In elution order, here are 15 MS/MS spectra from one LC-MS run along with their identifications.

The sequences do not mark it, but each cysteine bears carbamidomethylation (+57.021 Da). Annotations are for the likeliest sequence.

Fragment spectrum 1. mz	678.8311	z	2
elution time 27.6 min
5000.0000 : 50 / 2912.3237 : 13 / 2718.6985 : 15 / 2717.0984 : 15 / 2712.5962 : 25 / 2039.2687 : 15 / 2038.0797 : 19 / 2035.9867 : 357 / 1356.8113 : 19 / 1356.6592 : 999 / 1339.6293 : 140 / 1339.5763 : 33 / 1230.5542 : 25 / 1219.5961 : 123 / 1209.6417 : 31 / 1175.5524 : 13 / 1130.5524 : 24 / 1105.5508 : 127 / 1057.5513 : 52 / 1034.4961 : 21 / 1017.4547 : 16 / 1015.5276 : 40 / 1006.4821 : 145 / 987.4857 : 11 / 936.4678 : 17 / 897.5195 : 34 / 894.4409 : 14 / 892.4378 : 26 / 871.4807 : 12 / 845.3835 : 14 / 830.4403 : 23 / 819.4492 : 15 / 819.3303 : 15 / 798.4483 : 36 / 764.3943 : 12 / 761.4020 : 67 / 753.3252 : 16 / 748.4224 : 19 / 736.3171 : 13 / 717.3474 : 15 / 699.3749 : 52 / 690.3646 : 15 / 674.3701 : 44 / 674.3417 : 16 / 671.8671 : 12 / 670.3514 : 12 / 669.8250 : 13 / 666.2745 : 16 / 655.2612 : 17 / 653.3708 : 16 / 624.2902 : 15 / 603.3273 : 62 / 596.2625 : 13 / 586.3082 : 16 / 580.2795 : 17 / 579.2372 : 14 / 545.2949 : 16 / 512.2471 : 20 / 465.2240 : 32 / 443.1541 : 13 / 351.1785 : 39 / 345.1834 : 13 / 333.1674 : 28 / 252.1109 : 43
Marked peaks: 603.33 y5; 674.37 y6 +A; 761.40 y7 +S; 892.44 y8 +M; 1006.48 y9 +N; 1105.55 y10 +V; 1219.60 y11 +N; 252.11 b2 +HN; 351.18 b3 +V; 465.22 b4 +N; 596.26 b5 +M; 586.31 y5-NH3; 333.17 b3-H2O; 579.24 b5-NH3; 666.27 b6-NH3; 736.32 b7-H2O; 669.83 parent-H2O^2; 1356.66 parent
Interpretation: HNVNMSAPIMSR (high)
PTMs: none | Elemental formula: C55H93N19O17S2 | Precursor mass error: +2.8 ppm | Share of listed intensity explained: 56% | Cleavages seen: 7 of 11 | Order not fixed by the main ion series: P8-R12

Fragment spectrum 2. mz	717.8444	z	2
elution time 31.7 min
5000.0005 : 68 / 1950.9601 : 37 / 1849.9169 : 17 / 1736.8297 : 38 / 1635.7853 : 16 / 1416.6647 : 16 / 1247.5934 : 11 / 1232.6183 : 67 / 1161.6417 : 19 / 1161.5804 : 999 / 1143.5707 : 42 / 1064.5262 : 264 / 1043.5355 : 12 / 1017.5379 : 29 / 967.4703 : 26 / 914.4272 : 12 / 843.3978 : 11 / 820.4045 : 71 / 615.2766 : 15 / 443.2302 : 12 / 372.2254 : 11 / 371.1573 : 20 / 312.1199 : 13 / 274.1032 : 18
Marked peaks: 820.40 y8; 967.47 y9 +F; 1064.53 y10 +P; 1161.58 y11 +P; 1232.62 y12 +A; 274.10 b3 +SDA; 371.16 b4 +P; 615.28 b6 +PF; 1143.57 y11-H2O; 443.23 int(PPFT)
Interpretation: SDAPPFTPSSEATK (fairly high)
PTMs: none | Elemental formula: C62H95N15O24 | Precursor mass error: +4.7 ppm | Share of listed intensity explained: 83% | Cleavages seen: 5 of 13 | Order not fixed by the main ion series: S1-D2, T7-K14

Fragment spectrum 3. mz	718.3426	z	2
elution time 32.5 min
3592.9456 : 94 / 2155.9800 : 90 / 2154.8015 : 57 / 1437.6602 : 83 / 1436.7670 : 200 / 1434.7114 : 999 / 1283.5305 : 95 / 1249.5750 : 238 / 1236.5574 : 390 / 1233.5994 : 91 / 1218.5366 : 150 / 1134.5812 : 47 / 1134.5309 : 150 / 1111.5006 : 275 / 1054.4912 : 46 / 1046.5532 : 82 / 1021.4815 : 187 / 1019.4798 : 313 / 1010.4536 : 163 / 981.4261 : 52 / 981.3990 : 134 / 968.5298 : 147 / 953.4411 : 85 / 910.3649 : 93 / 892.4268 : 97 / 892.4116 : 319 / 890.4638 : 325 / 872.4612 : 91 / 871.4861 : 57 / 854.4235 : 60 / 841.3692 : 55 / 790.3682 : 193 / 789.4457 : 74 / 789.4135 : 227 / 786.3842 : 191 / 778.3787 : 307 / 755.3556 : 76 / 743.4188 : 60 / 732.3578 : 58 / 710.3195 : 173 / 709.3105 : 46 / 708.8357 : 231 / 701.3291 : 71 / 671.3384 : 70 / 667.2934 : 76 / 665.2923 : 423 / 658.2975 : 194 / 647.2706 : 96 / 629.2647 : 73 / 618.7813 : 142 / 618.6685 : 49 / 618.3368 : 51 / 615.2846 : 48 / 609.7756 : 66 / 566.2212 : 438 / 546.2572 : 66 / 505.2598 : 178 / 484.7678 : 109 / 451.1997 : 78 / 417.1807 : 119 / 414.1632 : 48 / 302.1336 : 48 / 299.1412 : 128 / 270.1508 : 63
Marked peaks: 505.26 y5; 789.41 y8 +GNI; 890.46 y9 +T; 1134.53 y11 +DE; 1233.60 y12 +V; 417.18 b4; 647.27 b6 +ET; 872.46 y9-H2O; 629.26 b6-H2O
Interpretation: AMVDETGNISAAEK (fairly high)
PTMs: none | Elemental formula: C58H98N16O24S | Precursor mass error: +3.2 ppm | Share of listed intensity explained: 14% | Cleavages seen: 6 of 13 | Order not fixed by the main ion series: A1-M2, G7-I9, S10-K14

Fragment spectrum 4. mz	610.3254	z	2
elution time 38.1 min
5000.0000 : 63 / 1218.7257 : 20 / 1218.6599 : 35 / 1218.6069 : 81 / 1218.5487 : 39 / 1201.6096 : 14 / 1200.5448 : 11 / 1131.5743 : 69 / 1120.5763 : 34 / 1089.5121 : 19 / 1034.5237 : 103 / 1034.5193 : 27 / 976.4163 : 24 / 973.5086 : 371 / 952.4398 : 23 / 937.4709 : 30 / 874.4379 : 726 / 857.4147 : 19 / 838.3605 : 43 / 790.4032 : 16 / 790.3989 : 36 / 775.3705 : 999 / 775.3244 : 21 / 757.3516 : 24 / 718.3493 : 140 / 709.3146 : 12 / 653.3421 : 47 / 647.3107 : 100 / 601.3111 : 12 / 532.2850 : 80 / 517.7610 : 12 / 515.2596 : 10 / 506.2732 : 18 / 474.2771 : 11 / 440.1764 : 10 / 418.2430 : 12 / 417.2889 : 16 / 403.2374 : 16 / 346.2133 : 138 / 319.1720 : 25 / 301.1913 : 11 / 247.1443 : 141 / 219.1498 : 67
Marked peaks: 319.17 y3 +GSR; 418.24 y4 +V; 532.29 y5 +N; 647.31 y6 +D; 718.35 y7 +A; 775.37 y8 +G; 874.44 y9 +V; 973.51 y10 +V; 1120.58 y11 +F; 247.14 b2 +VF; 346.21 b3 +V; 515.26 y5-NH3; 857.41 y9-NH3; 219.15 a2; 403.24 int(FVVG)
Interpretation: VFVVGADNVGSR (high)
PTMs: none | Elemental formula: C53H86N16O17 | Precursor mass error: +0.5 ppm | Share of listed intensity explained: 77% | Cleavages seen: 9 of 11 | Order not fixed by the main ion series: G10-R12

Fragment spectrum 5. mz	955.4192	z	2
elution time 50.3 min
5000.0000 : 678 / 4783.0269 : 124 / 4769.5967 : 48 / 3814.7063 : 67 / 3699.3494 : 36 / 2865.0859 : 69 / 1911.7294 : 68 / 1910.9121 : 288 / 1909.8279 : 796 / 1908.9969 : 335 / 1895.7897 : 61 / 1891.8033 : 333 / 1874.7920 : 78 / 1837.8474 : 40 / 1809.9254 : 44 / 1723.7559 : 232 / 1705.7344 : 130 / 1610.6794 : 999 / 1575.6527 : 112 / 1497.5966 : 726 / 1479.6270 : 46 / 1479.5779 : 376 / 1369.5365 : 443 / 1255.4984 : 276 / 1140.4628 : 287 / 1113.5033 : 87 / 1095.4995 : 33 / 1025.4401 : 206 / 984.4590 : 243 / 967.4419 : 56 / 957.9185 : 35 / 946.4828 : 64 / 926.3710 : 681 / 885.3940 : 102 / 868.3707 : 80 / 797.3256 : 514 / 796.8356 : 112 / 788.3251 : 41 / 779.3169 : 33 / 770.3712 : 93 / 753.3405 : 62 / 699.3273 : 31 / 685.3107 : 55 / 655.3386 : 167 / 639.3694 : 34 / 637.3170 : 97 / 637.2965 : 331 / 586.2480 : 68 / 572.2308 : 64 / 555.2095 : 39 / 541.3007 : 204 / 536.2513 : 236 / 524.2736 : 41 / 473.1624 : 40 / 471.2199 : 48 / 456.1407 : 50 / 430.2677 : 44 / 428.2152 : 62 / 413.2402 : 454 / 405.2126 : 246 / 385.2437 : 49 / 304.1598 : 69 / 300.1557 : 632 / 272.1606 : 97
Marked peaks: 304.16 y2 +ER; 405.21 y3 +T; 536.25 y4 +M; 637.30 y5 +T; 797.33 y6 +C; 926.37 y7 +E; 1025.44 y8 +V; 1140.46 y9 +D; 1255.50 y10 +D; 1369.54 y11 +N; 1497.60 y12 +Q; 1610.68 y13 +I; 1723.76 y14 +I; 300.16 b3 +DAI; 413.24 b4 +I; 541.30 b5 +Q; 655.34 b6 +N; 770.37 b7 +D; 885.39 b8 +D; 984.46 b9 +V; 1113.50 b10 +E; 779.32 y6-H2O; 1479.58 y12-H2O; 796.84 y13-H2O^2; 1705.73 y14-H2O; 524.27 b5-NH3; 753.34 b7-NH3; 868.37 b8-NH3; 967.44 b9-NH3; 1095.50 b10-H2O; 272.16 a3; 385.24 a4; 1909.83 parent; 471.22 int(IQND); 473.16 int(QNDD)
Interpretation: DAIIQNDDVECTMTER (high)
PTMs: only the fixed ones | Elemental formula: C75H124N22O32S2 | Precursor mass error: +2.4 ppm | Share of listed intensity explained: 75% | Cleavages seen: 13 of 15 | Order not fixed by the main ion series: D1-A2, E15-R16

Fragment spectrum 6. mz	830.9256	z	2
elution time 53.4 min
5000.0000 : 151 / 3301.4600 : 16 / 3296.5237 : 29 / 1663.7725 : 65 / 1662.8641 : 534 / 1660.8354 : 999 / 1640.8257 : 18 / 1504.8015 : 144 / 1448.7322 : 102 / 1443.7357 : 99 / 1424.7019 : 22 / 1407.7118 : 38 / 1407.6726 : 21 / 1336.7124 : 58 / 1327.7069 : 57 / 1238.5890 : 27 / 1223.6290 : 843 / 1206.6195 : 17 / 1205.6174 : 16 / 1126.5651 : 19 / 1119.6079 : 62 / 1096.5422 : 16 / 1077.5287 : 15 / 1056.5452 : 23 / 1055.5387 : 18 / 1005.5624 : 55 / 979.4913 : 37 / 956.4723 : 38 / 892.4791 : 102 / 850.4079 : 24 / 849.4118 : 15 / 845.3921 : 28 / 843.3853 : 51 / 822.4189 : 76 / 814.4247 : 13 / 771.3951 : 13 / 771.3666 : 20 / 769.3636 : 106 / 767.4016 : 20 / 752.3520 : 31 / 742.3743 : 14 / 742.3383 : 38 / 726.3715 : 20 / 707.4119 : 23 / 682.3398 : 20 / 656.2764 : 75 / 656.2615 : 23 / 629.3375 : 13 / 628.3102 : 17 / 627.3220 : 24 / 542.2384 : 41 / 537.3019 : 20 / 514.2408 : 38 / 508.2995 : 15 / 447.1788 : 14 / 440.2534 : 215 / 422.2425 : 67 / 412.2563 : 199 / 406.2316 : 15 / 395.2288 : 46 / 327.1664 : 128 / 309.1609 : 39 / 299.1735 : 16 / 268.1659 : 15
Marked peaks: 406.23 y4; 682.34 y6 +FE; 892.48 y8 +PL; 1005.56 y9 +I; 1119.61 y10 +N; 1327.71 y12 +AH; 542.24 b5; 656.28 b6 +N; 769.36 b7 +I; 979.49 b9 +PL; 1126.57 b10 +F; 628.31 b11^2 +E; 1424.70 y13-H2O; 1238.59 b11-NH3; 514.24 a5; 822.42 parent-NH3^2; 1660.84 parent
Interpretation: FADAHNIPLFETSAK (fairly high)
PTMs: none | Elemental formula: C76H113N19O23 | Precursor mass error: +6.6 ppm | Share of listed intensity explained: 34% | Cleavages seen: 7 of 14 | Order not fixed by the main ion series: F1-D3, A4-H5, P8-L9, T12-K15

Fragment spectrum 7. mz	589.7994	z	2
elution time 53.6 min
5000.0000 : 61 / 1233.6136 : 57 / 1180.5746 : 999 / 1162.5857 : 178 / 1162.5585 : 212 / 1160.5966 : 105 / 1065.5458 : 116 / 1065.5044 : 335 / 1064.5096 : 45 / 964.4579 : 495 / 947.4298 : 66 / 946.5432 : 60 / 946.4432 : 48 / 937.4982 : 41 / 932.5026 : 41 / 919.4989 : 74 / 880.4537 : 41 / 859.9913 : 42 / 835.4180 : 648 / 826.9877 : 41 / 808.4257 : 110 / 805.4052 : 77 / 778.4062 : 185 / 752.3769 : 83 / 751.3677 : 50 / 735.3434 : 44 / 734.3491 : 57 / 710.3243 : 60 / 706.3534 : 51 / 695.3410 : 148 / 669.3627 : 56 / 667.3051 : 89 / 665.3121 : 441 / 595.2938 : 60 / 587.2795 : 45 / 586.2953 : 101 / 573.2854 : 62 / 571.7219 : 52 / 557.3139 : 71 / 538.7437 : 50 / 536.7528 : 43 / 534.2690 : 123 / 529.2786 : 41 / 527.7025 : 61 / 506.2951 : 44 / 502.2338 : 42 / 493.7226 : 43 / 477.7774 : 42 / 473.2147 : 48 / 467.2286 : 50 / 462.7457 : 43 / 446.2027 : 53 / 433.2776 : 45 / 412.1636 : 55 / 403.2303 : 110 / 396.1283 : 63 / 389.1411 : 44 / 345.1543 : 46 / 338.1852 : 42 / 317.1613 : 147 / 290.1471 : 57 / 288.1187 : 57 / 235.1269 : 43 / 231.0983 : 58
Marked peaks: 290.15 y2 +DR; 403.23 y3 +I; 534.27 y4 +M; 665.31 y5 +M; 778.41 y6 +L; 835.42 y7 +G; 964.46 y8 +E; 1065.50 y9 +T; 946.44 y8-H2O; 947.43 y8-NH3; 288.12 int(TEG)
Interpretation: LTEGLMMIDR (high)
PTMs: none | Elemental formula: C49H87N13O16S2 | Precursor mass error: +0.6 ppm | Share of listed intensity explained: 37% | Cleavages seen: 8 of 9 | Order not fixed by the main ion series: D9-R10

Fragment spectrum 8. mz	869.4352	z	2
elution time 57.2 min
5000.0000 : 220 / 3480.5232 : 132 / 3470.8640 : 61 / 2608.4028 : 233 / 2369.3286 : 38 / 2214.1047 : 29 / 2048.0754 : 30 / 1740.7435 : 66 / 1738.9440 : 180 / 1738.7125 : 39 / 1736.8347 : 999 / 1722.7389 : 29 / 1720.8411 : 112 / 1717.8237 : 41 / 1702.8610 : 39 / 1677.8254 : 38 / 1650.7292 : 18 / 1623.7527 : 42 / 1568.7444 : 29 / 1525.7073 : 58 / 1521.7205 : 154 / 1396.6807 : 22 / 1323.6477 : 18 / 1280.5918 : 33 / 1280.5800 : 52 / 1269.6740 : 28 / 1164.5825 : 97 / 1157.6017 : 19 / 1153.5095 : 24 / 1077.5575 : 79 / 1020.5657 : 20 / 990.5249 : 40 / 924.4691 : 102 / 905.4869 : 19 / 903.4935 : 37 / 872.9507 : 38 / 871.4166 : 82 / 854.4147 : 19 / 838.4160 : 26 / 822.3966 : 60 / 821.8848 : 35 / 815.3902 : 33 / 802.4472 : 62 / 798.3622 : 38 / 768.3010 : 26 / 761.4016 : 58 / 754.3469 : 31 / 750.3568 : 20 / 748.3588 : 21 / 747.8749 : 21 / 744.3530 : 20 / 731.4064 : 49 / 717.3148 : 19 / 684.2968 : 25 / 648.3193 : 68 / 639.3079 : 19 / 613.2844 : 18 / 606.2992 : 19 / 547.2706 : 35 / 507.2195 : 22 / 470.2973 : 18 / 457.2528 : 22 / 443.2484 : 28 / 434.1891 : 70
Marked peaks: 731.41 y7; 802.45 y8 +A; 903.49 y9 +T; 990.52 y10 +S; 1077.56 y11 +S; 1164.58 y12 +S; 648.32 y13^2 +M; 1396.68 y14 +T; 443.25 b4; 748.36 b7 +MSS; 639.31 y13-H2O^2
Interpretation: LVETMSSSTADALGLSR (fairly high)
PTMs: none | Elemental formula: C71H124N20O28S | Precursor mass error: -3.2 ppm | Share of listed intensity explained: 12% | Cleavages seen: 8 of 16 | Order not fixed by the main ion series: L1-E3, D11-R17

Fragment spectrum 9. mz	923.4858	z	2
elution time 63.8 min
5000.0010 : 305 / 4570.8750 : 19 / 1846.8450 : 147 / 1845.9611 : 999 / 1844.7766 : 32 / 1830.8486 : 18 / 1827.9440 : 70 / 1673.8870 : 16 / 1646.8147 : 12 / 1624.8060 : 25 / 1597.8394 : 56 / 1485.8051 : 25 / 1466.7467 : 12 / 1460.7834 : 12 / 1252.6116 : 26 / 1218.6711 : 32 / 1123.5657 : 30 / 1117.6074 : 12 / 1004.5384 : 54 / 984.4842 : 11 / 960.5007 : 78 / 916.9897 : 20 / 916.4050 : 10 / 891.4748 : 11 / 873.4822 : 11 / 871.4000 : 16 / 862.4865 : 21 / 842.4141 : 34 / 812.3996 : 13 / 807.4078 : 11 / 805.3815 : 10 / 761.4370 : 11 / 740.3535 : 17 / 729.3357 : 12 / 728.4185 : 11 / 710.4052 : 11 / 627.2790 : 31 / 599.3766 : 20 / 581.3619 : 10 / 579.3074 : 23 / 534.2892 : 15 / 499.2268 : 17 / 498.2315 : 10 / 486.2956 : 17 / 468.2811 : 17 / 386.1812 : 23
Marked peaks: 761.44 y7; 862.49 y8 +T; 1485.81 y13; 1673.89 y15 +ST; 498.23 b5; 627.28 b6 +E; 740.35 b7 +L; 871.40 b8 +M; 984.48 b9 +L; 1845.96 parent
Interpretation: ATSTHELMLTTISDVVK (fairly high)
PTMs: none | Elemental formula: C79H136N20O28S | Precursor mass error: +0.9 ppm | Share of listed intensity explained: 48% | Cleavages seen: 8 of 16 | Order not fixed by the main ion series: A1-T2, S3-T4, T11-K17

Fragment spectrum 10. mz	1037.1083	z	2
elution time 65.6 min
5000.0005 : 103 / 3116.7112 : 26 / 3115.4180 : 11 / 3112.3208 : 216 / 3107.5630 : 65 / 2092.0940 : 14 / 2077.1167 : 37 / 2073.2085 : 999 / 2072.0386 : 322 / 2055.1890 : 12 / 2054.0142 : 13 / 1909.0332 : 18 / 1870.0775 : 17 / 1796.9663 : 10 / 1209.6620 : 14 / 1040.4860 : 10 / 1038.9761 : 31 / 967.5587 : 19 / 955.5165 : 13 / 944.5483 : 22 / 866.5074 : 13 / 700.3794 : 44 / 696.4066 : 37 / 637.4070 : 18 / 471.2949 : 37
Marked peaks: 471.29 y4; 696.41 y6 +PQ; 866.51 y8 +GL; 967.56 y9 +T; 1209.66 y11 +EI; 944.55 y17^2; 637.41 b6; 1870.08 y17-H2O; 2073.21 parent
Interpretation: GKPLQLQVEITGLPQPQVK (fairly high)
PTMs: none | Elemental formula: C94H161N25O27 | Precursor mass error: +1.3 ppm | Share of listed intensity explained: 55% | Cleavages seen: 7 of 18 | Order not fixed by the main ion series: G1-K2, P3-L6, Q7-V8, E9-I10, G12-L13, P14-Q15, P16-K19

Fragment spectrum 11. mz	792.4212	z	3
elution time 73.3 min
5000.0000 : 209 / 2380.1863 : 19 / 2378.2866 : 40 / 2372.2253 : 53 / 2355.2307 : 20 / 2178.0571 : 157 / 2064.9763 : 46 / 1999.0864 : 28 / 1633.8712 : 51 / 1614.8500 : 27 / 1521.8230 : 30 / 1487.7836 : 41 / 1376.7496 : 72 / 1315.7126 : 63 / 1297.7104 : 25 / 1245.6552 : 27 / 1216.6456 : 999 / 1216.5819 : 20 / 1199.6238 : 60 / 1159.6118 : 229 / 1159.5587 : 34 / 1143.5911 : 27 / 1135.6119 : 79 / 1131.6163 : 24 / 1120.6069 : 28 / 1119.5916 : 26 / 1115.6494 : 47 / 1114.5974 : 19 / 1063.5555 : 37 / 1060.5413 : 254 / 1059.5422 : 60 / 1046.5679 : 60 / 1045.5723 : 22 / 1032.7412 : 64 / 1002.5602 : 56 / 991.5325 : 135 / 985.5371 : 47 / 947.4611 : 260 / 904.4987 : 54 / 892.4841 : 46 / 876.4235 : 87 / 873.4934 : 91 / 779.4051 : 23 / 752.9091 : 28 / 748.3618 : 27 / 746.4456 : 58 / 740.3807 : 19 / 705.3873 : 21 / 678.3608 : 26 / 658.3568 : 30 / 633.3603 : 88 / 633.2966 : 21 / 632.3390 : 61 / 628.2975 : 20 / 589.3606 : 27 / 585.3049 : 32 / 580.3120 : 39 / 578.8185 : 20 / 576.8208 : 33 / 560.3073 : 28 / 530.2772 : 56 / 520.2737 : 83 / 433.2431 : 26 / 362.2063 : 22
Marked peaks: 991.53 y9; 1119.59 y10 +Q; 1216.65 y11 +P; 1315.71 y12 +V; 658.36 y12^2; 585.30 b6; 748.36 b7 +Y; 876.42 b8 +Q; 947.46 b9 +A; 1060.54 b10 +L; 1159.61 b11 +V; 580.31 b11^2; 1199.62 y11-NH3; 1297.71 y12-H2O; 1131.62 a11
Interpretation: DKGGINYQALVPQTSLDLDTVK (fairly high)
PTMs: none | Elemental formula: C104H171N27O36 | Precursor mass error: +1.6 ppm | Share of listed intensity explained: 50% | Cleavages seen: 8 of 21 | Order not fixed by the main ion series: D1-N6, T14-K22

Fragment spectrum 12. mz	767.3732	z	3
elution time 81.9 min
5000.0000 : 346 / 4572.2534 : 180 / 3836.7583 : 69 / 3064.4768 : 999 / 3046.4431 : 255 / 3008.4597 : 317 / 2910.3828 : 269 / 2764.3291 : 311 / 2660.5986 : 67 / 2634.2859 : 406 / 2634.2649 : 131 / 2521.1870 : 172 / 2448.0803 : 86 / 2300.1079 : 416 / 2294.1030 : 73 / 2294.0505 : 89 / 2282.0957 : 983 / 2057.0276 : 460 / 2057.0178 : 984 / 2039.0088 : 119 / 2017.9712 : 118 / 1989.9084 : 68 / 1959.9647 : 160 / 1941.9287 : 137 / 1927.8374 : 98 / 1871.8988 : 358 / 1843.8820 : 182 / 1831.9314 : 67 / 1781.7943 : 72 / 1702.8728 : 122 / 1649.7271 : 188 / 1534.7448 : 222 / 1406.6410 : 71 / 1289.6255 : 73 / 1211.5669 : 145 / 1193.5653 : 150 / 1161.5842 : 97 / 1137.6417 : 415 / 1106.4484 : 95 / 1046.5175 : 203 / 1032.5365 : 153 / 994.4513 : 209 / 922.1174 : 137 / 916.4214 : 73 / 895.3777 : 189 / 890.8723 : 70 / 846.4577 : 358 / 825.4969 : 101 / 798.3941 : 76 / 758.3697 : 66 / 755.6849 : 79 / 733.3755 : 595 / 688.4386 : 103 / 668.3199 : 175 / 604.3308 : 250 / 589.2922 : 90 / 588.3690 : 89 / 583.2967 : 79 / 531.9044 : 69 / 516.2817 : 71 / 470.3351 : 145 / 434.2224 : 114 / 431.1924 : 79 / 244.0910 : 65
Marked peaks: 434.22 y4; 604.33 y6 +AV; 733.38 y7 +E; 846.46 y8 +I; 1032.54 y9 +W; 1161.58 y10 +E; 1702.87 y15; 1959.96 y17 +EQ; 2057.03 y18 +P; 244.09 b2 +QD; 2039.01 y18-H2O; 895.38 b8-NH3; 2300.11 parent
Interpretation: QDPEQDKAAREWIEAVTGEK (fairly high)
PTMs: none | Elemental formula: C98H154N28O36 | Precursor mass error: -4.5 ppm | Share of listed intensity explained: 23% | Cleavages seen: 9 of 19 | Order not fixed by the main ion series: Q1-D2, E4-Q5, D6-R10, A15-V16, T17-K20

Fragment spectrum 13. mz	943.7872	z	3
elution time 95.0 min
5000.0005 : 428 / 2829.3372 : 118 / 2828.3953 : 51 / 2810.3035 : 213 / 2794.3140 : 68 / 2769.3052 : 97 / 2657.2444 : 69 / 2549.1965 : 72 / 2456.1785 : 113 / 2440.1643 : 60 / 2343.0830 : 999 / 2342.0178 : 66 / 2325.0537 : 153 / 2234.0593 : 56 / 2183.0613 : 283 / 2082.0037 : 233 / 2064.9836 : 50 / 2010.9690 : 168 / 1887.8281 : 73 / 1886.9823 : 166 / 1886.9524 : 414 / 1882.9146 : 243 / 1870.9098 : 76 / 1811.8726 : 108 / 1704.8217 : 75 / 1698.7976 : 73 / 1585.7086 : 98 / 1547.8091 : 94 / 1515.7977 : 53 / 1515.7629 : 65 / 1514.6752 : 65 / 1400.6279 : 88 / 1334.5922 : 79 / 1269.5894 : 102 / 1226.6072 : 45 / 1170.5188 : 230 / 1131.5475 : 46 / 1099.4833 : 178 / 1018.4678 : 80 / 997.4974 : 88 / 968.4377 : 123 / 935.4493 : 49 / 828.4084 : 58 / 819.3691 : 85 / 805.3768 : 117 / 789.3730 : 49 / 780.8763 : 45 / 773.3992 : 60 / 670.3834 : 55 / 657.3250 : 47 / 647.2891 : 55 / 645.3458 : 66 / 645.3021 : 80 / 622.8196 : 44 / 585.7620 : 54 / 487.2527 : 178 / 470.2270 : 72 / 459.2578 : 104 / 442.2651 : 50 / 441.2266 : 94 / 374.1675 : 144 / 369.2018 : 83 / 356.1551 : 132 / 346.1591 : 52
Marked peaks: 369.20 y3 +HGR; 645.35 y5 +LY; 805.38 y6 +C; 968.44 y7 +Y; 1099.48 y8 +M; 1170.52 y9 +A; 585.76 y9^2; 1269.59 y10 +V; 1400.63 y11 +M; 1514.68 y12 +N; 1585.71 y13 +A; 1698.80 y14 +L; 1811.87 y15 +L; 1882.91 y16 +A; 2010.97 y17 +Q; 2082.00 y18 +A; 2183.06 y19 +T; 2343.08 y20 +C; 2456.18 y21 +I; 2657.24 y23 +SN; 374.17 b4; 487.25 b5 +I; 647.29 b6 +C; 819.37 b8 +TA; 1018.47 b10 +QA; 1131.55 b11 +L; 2064.98 y18-NH3; 2325.05 y20-H2O; 356.16 b4-H2O; 470.23 b5-NH3; 1226.61 b12-H2O; 459.26 a5; 2829.34 parent
Interpretation: ATSNICTAQALLANMVAMYCLYHGR (high)
PTMs: only the fixed ones | Elemental formula: C120H193N35O36S4 | Precursor mass error: +5.9 ppm | Share of listed intensity explained: 61% | Cleavages seen: 19 of 24 | Order not fixed by the main ion series: A1-T2, S3-N4, L21-Y22, H23-R25

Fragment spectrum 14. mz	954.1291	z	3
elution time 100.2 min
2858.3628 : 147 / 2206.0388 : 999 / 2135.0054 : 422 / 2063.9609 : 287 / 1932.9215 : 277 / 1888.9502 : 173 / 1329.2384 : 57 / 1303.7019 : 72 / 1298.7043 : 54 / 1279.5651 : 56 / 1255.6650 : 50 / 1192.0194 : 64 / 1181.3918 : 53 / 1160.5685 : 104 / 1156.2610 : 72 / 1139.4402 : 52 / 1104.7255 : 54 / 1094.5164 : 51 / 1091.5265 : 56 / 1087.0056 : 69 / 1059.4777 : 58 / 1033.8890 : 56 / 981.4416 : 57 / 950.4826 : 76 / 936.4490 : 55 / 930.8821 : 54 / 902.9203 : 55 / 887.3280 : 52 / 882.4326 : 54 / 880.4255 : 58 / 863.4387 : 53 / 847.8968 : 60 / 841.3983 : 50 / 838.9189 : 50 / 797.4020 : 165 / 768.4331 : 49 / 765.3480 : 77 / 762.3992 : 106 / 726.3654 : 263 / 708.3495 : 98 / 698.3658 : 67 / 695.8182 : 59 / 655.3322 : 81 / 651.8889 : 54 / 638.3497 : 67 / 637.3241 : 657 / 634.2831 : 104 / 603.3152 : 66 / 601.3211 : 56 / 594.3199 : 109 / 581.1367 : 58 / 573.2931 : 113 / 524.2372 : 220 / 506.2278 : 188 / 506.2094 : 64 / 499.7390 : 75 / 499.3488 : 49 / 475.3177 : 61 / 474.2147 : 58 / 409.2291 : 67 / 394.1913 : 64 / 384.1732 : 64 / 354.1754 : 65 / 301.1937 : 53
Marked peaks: 634.28 y5; 1091.53 y9; 902.92 y16^2; 1932.92 y17 +Q; 2063.96 y18 +M; 2135.01 y19 +A; 2206.04 y20 +A; 655.33 b6; 726.37 b7 +A; 797.40 b8 +A; 1059.48 y19-NH3^2; 1094.52 y20-H2O^2; 524.24 b5-H2O; 637.32 b6-H2O; 708.35 b7-H2O
Interpretation: [-17.0265]-QLESTIAAMQADLDEAVSELKNSEER (fairly high)
PTMs: cyclisation to pyroglutamate on the N-terminus | Elemental formula: C118H194N32O48S | Precursor mass error: +7.4 ppm | Share of listed intensity explained: 52% | Cleavages seen: 7 of 25 | Order not fixed by the main ion series: Q1-I6, A11-V17, S18-K21, N22-R26

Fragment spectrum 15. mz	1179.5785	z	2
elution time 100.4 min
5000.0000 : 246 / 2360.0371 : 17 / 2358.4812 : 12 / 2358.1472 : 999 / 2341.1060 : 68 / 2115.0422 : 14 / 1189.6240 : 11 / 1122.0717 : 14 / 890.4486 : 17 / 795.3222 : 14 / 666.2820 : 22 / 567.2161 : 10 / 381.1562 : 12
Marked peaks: 890.45 y8; 1189.62 y11 +TVV; 2115.04 y19; 1122.07 y20^2 +Q; 381.16 b3 +DQH; 567.22 b5 +DA; 666.28 b6 +V; 795.32 b7 +E; 2358.15 parent
Interpretation: DQHDAVEFLNTVVDSIDEALK (fairly high)
PTMs: none | Elemental formula: C102H160N26O38 | Precursor mass error: +1.6 ppm | Share of listed intensity explained: 76% | Cleavages seen: 8 of 20 | Order not fixed by the main ion series: D4-A5, F8-N10, T11-V13, D14-K21

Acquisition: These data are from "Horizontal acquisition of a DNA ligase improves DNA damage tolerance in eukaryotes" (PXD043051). Sample from Adineta vaga. The sample: material: whole animal soluble protein extract. The digesting enzyme was trypsin. Instrument of acquisition: timsTOF Pro.